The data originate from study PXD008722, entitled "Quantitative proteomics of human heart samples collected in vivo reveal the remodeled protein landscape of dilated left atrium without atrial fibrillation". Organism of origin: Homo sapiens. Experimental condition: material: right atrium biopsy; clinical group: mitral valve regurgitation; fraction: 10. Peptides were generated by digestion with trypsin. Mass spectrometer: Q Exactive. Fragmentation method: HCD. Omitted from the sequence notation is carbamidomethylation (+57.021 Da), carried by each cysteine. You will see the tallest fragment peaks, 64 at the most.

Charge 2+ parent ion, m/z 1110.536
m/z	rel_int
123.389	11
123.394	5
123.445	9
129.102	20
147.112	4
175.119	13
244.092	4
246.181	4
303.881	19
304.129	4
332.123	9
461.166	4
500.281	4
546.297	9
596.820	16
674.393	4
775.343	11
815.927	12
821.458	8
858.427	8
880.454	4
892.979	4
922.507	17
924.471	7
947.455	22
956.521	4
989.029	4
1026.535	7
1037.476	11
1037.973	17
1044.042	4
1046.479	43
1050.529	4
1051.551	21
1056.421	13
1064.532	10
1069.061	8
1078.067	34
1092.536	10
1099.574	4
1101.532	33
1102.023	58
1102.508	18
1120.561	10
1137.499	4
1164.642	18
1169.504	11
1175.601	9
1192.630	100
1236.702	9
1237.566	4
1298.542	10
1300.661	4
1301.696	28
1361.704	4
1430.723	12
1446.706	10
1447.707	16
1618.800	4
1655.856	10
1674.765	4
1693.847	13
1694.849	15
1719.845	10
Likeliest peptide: N(-nh3)AYEESLEHLETFKRENK
Confidence: 70%
Other candidates: anything else [30%]
Neutral mass: 2219.057 Da
Assigned peaks: y1-H2O = 129.10; y1 = 147.11; a3 = 304.13; b3 = 332.12; b4 = 461.17; y4 = 546.30; y5 = 674.39; y13++ = 815.93; y6 = 821.46; y14++ = 880.45; y7 = 922.51; b17++ = 1037.48; b17++ isotope = 1037.97; y8 = 1051.55; b9 = 1056.42; precursor-H2O++ = 1101.53; precursor-NH3++ = 1102.02; y9 = 1164.64; b10 = 1169.50; b11 = 1298.54; y10 = 1301.70; y11 = 1430.72; b14 = 1674.77